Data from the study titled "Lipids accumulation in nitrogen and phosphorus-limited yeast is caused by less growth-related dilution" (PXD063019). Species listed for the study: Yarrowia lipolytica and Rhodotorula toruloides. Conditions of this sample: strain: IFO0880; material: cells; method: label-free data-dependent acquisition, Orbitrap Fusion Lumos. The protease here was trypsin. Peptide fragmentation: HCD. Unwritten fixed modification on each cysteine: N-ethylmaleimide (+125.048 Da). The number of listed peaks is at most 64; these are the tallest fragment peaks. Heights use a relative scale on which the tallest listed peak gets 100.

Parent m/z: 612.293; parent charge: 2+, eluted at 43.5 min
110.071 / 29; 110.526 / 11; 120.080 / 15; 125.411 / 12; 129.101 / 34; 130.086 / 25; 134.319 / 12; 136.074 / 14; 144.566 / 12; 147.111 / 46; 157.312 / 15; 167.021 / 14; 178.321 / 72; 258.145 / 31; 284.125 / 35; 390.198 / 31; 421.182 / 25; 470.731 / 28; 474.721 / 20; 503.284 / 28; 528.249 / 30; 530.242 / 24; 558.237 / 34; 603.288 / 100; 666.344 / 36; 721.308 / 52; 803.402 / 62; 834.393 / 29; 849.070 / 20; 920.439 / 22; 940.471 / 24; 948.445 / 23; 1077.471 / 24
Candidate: PADHHYINEK
Estimated confidence: almost certain
Also possible: none found
Modified residues: none; Elemental formula: C54H78N16O17; Monoisotopic mass: 1222.5731 Da; Share of listed intensity explained: 81%; Bond coverage: 8 of 9; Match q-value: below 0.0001; Precursor neutral mass: 1222.571 Da; Residues whose order the peaks leave open: P1-A2
Fragment annotation: 603.288 precursor-H2O++, 803.402 y6, 721.308 b6, 147.111 y1, 666.344 y5, 284.125 b3, 129.101 y1-H2O, 558.237 b5, 258.145 y2-H2O, 390.198 y3, 528.249 y8++, 834.393 b7, 110.071 H immonium, 503.284 y4, 470.731 y7++, 130.086 y1-NH3, 421.182 b4, 530.242 b9-H2O++, 940.471 y7, 1077.471 b9, 948.445 b8, 920.439 a8, 474.721 b8++, 136.074 Y immonium